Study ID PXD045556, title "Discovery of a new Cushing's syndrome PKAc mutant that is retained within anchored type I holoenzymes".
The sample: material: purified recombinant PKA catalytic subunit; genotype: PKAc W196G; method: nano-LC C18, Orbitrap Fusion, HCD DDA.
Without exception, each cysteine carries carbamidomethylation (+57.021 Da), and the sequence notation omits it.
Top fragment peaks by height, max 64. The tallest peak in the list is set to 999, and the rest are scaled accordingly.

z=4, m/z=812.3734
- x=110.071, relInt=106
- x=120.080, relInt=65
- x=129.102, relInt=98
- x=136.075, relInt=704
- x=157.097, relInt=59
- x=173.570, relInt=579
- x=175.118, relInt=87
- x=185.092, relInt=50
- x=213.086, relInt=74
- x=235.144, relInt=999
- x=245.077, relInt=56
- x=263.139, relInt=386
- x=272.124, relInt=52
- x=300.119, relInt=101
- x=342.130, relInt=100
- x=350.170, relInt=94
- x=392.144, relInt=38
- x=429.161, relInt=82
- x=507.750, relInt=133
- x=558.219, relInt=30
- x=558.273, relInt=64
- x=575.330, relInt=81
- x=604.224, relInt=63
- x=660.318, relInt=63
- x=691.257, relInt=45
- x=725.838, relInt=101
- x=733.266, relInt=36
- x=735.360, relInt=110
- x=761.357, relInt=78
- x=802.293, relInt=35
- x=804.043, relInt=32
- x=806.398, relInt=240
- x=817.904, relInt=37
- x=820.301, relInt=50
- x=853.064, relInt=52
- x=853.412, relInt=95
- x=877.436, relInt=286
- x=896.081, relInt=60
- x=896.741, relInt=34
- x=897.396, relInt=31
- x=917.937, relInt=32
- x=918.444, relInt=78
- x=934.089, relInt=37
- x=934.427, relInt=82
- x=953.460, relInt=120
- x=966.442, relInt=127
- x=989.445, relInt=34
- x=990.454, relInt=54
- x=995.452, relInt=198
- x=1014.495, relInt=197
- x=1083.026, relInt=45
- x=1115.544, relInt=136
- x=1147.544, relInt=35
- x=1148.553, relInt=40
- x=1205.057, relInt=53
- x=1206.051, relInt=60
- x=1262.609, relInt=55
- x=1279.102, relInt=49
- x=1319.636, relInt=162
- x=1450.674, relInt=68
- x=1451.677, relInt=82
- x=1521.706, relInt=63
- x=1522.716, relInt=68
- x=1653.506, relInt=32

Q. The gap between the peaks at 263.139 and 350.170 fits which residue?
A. The distance between the peaks is 87.031, which fits the residue mass of serine (S), 87.032.

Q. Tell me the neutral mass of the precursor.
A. The neutral mass is 3245.464 Da, from (m/z − 1.00728) × 4.

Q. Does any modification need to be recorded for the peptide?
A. None.

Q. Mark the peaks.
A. 175.12 -> y1+, 575.33 -> y5+, 735.36 -> y6+, 806.40 -> y7+, 877.44 -> y8+, 1014.50 -> y9+, 507.75 -> y9++, 1115.54 -> y10+, 558.27 -> y10++, 1262.61 -> y11+, 1319.64 -> y12+, 660.32 -> y12++, 1450.67 -> y13+, 725.84 -> y13++, 1521.71 -> y14+, 761.36 -> y14++, 817.90 -> y15++, 853.41 -> y16++, 917.94 -> y17++, 953.46 -> y18++, 1083.03 -> y20++, 1147.54 -> y21++, 1205.06 -> y22++, 934.09 -> y25+++, 966.44 -> y26+++, 995.45 -> y27+++, 263.14 -> b2+, 350.17 -> b3+, 235.14 -> a2+, 157.10 -> int. SP-CO, 185.09 -> int. SP, 213.09 -> int. PD, 245.08 -> int. DE, 272.12 -> int. AEA, 300.12 -> int. SPD, 342.13 -> int. PDE, 392.14 -> int. DEF, 429.16 -> int. SPDE, 604.22 -> int. PDEFD, 733.27 -> int. PDEFDE, 110.07 -> H immonium, 120.08 -> F immonium, 136.08 -> Y immonium, 934.43 -> y25+++ isotope, 1451.68 -> y13+ isotope, 1522.72 -> y14+ isotope

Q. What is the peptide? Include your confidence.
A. YVSPDEFDEMKAEALAMGFTHAACGPFVR
Probability correct: 0.99

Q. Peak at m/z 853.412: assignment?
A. You are looking at y16++ at m/z 853.412, which corresponds to the last 16 residues (ALAMGFTHAACGPFVR), charge 2+.